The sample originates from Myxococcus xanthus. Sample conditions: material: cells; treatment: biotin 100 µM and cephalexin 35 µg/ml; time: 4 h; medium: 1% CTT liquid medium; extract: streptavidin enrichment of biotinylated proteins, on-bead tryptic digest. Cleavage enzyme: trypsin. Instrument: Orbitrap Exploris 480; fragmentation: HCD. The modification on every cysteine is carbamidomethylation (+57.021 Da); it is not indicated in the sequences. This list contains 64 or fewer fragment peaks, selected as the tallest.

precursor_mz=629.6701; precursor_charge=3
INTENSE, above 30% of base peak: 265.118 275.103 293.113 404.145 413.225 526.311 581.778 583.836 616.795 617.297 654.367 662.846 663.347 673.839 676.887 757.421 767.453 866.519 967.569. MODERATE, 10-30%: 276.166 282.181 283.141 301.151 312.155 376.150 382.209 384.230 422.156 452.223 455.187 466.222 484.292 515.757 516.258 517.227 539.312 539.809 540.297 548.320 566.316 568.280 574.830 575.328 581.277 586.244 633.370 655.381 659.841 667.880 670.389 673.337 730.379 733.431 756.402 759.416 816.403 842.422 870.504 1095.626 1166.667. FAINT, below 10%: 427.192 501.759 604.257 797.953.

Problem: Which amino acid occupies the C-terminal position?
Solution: The residue is arginine (R).

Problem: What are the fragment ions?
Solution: 265.118 = a2 | 275.103 = b2-H2O | 276.166 = y2 | 293.113 = b2 | 384.230 = y6(2+) | 404.145 = b3-H2O | 413.225 = y3 | 422.156 = b3 | 484.292 = y8(2+) | 517.227 = b4-H2O | 526.311 = y4 | 539.312 = y9-H2O(2+) | 539.809 = y9-NH3(2+) | 548.320 = y9(2+) | 574.830 = y10-H2O(2+) | 575.328 = y10-NH3(2+) | 583.836 = y10(2+) | 604.257 = b5-H2O | 633.370 = y11(2+) | 654.367 = y5 | 667.880 = y12-H2O(2+) | 676.887 = y12(2+) | 733.431 = y13(2+) | 767.453 = y6 | 797.953 = y14(2+) | 866.519 = y7 | 967.569 = y8 | 1095.626 = y9 | 1166.667 = y10

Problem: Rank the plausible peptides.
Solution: EYELSVAQTVLQIHTR
Posterior probability: 0.99
Probably mixed in: ATQDIHGAHVMALLGDSVTTDHISPAGNIAK [z=5] - 301.151 = b3 | 670.389 = y7 | 757.421 = y8 | 870.504 = y9